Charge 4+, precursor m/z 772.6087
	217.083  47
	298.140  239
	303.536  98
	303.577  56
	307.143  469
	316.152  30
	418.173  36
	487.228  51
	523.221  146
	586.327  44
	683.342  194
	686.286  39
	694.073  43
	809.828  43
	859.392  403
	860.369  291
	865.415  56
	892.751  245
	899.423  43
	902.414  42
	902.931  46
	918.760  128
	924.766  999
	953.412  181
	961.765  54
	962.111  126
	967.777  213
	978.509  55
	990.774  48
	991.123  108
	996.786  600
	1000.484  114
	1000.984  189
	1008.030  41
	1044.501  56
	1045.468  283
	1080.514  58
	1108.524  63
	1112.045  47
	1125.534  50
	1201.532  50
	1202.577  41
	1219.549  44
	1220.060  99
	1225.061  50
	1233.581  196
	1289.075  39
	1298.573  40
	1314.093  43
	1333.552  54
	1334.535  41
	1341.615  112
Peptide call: VSEPVSAGRDAIWTERPFNSDSYSEC[+57.0215]K (good)
PTMs: carbamidomethylation on C26 | Formula: C132H199N37O47S | Cleavages seen: 11 of 26 | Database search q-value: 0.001 | Taxon: Homo sapiens | Order not shown by the fragments: P4-V5, S6-D10, A11-I12, T14-R16, P17-S22, S24-E25, C26-K27
Assignments: 217.08 -> int SE; 298.14 -> b_3-H2O+; 307.14 -> y_2+; 316.15 -> b_3+; 418.17 -> y_3-H2O+; 523.22 -> y_4+; 686.29 -> y_5+; 859.39 -> y_22+++; 860.37 -> y_14++; 924.77 -> y_24+++; 953.41 -> y_15++; 967.78 -> y_25+++; 996.79 -> y_26+++; 1045.47 -> y_17++; 1333.55 -> y_11+

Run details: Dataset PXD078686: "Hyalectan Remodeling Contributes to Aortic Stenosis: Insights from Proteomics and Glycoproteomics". In terms of species, the sample is from Homo sapiens. The sample: material: aortic valve leaflet; extract: 4 M guanidine hydrochloride extract (core matrisome), deglycosylated. Enzymatic digestion was performed using trypsin. Instrument used: Q Exactive HF. Fragmentation used: HCD.